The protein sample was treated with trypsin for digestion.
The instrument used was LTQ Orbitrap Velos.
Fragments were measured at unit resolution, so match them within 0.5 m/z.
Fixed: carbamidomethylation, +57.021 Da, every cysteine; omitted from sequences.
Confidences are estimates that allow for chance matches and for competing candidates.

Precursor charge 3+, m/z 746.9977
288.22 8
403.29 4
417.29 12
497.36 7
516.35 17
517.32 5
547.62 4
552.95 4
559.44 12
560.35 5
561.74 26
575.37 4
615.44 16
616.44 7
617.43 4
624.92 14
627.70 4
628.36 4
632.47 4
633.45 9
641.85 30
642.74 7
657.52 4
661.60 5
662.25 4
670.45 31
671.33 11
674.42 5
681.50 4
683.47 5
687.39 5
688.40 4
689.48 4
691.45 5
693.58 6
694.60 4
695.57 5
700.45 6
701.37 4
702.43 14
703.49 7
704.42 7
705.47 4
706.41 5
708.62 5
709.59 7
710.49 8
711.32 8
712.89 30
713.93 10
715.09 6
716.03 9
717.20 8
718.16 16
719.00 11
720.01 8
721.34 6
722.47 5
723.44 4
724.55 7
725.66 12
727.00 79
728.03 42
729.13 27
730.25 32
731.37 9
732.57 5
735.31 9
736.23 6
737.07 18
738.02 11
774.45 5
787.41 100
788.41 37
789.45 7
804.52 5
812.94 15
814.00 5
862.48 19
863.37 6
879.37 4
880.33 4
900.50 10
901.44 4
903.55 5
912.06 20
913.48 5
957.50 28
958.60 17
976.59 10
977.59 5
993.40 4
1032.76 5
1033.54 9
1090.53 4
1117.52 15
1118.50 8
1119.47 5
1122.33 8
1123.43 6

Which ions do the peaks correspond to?
288.22 (y_2+); 417.29 (y_3+); 516.35 (y_4+); 517.32 (y_4+ isotope); 559.44 (y_10++); 561.74 (b_9++); 615.44 (y_5+); 616.44 (y_5+ isotope); 641.85 (b_10++); 670.45 (b_11++); 727.00 (b_12++); 730.25 (y_6+); 731.37 (y_6+ isotope); 787.41 (y_7+); 788.41 (y_7+ isotope); 812.94 (b_14++); 862.48 (b_15++); 879.37 (b_7+); 900.50 (y_8+); 901.44 (y_8+ isotope); 912.06 (b_16++); 957.50 (y_9+); 958.60 (y_9+ isotope); 976.59 (b_17++); 993.40 (b_8+); 1117.52 (y_10+); 1118.50 (y_10+ isotope); 1122.33 (b_9+); 1123.43 (b_9+ isotope)

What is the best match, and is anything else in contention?
M[Oxidation]HVHDENNECGIGDVVEIR
Assignment confidence: 99%

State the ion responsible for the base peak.
At m/z 787.41 the ion is y_7+, which denotes the last 7 residues (GDVVEIR), charge 1+.

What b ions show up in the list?
b7, b8, b9, b10, b11, b12, b14, b15, b16 and b17.